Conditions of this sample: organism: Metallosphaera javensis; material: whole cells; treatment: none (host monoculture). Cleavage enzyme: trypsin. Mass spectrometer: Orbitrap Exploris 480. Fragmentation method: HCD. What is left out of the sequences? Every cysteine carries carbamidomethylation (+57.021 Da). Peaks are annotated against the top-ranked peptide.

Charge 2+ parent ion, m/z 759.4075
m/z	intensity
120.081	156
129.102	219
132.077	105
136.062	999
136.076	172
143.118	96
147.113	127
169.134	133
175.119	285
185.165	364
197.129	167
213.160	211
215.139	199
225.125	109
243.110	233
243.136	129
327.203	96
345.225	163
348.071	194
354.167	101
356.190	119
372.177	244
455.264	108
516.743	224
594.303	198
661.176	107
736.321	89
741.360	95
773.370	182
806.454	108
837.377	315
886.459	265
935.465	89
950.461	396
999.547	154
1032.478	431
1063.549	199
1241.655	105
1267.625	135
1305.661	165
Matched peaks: [(175.119, "y1"), (185.165, "a2"), (213.160, "b2"), (327.203, "b3"), (345.225, "y3"), (356.190, "int(NQL)"), (455.264, "b4"), (837.377, "y7"), (886.459, "y8-CH4SO"), (950.461, "y8"), (999.547, "y9-CH4SO"), (1063.549, "y9"), (1241.655, "y11-CH4SO")]
Candidate peptides:
  IVNQLLTEM[+15.9949]DGIR (90%)
Modified residues: oxidation on M9 | Precursor mass error: +5.6 ppm | Neutral mass: 1516.800 Da